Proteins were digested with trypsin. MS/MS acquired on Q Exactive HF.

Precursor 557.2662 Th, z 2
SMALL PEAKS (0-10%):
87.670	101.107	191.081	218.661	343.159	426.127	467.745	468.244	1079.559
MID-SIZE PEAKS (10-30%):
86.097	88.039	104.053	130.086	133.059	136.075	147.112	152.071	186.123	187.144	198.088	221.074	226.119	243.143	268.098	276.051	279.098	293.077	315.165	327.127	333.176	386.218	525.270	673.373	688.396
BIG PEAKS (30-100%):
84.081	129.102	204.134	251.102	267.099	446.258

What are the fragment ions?
y1 +K 147.112, y2 +G 204.134, y3 +E 333.176, y4 +L 446.258, y6 +NK 688.396, b2 +DY 279.098, b3 +M[Oxidation] 426.127, y1-H2O 129.102, y1-NH3 130.086, y2-H2O 186.123, y3-H2O 315.165, a1 88.039, a2 251.102, internal-NK 243.143, Imm-K-NH3 84.081, Imm-L/I 86.097, Imm-K 101.107, Imm-M 104.053, Imm-Y 136.075

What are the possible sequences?
DYM[Oxidation]NKLEGK
Confidence in the match: confident, 99%
Runners-up: nothing close

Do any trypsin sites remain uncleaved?
Total missed: 1 (after K5).

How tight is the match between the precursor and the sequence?
The mass error is +0.6 ppm, as the calculated m/z is 557.2659.